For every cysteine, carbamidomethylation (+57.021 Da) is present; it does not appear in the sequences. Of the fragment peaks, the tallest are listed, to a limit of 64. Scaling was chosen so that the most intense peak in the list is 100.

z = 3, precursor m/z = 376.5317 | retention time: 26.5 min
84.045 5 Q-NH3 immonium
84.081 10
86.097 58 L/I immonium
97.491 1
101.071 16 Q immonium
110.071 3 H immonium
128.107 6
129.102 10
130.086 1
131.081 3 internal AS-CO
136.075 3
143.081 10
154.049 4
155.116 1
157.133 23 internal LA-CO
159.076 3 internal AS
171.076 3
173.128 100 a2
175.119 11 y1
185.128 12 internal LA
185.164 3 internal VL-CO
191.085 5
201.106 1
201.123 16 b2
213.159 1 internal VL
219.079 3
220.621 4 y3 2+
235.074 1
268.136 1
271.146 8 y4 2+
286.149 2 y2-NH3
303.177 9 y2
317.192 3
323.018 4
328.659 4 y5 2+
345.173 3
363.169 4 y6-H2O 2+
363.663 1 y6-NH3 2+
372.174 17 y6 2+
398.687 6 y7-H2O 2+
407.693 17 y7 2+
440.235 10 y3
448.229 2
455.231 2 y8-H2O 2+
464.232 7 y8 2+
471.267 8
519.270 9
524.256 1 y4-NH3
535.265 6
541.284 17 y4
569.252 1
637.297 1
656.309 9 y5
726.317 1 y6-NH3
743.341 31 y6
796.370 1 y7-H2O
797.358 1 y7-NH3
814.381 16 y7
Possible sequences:
* TVLASDTHQR | near certain
Molecular formula: C46H78N16O17; Calculated monoisotopic mass: 1126.5731 Da; Explained intensity: 81%; Bonds covered: 8 of 9; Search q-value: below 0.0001; Residues whose order the peaks leave open: T1-V2

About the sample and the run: Species sampled: Mus musculus. Recorded for this sample: strain: Pkd1 flox/flox; Pax8rtTA; TetOCre; material: primary kidney cell culture; extract: anti-Anks3 immunoprecipitate, 75 kDa gel band. Proteins were subjected to digestion with trypsin. MS used: Q Exactive Plus.